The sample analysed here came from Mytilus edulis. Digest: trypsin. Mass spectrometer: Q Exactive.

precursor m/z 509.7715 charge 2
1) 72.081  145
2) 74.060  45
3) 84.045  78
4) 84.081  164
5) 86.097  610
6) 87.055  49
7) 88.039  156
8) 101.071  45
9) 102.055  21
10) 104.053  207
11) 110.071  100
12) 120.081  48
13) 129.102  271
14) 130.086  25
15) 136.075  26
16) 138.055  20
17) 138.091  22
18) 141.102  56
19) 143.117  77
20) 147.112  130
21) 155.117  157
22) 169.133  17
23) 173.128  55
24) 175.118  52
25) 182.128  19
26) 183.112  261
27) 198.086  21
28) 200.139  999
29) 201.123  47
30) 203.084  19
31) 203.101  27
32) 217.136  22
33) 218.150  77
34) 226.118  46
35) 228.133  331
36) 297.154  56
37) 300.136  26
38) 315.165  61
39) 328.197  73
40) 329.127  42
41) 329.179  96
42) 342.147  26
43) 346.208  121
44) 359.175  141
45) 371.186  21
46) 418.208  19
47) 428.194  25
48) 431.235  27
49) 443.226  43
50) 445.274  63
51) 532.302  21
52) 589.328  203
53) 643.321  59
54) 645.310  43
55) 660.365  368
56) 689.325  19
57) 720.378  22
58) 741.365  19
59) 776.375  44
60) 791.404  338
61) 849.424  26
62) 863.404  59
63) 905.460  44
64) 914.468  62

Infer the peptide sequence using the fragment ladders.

The neutral mass is 1017.528 Da for the 2+ precursor at m/z 509.7715.

y series, read from the C-terminus, starting from water plus a proton (19.018):
y1 147.112: +128.094 = K
y2 218.150: +71.038 = A
y3 346.208: +128.058 = Q
y4 445.274: +99.066 = V
y5 532.302: +87.028 = S
y6 589.328: +57.026 = G
y7 660.365: +71.037 = A
y8 791.404: +131.039 = M
Whole peptide (MH+) minus the last y ion: 227.13 = a mass that would fit A + R, or L/I + N, or Q + V

b series, read from the N-terminus, beginning at a proton (1.007):
b2 228.133: +227.126 = a mass that would fit A + R, or L/I + N, or Q + V
b3 359.175: +131.042 = M

Together the steps give <gap 227.126>MAGSVQAK, with each open stretch written as its mass.

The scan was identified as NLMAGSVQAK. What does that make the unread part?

Gap 227.126 -> NL (227.127)
Calculated mass 1017.528 Da; observed 1017.528 Da.

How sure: 99%
Peak annotations:
y1: 147.112
y2: 218.150
y3: 346.208
y4: 445.274
y5: 532.302
y6: 589.328
y7: 660.365
y8: 791.404
b2: 228.133
b3: 359.175
y1-H2O: 129.102
y1-NH3: 130.086
y2-NH3: 201.123
y3-H2O: 328.197
y3-NH3: 329.179
b3-NH3: 342.147
a1: 87.055
a2: 200.139
MA internal: 203.084
SVQ-H2O internal: 297.154
SVQ internal: 315.165
imm V: 72.081
imm Q-NH3: 84.045
imm K-NH3: 84.081
imm L/I: 86.097
imm Q: 101.071
imm M: 104.053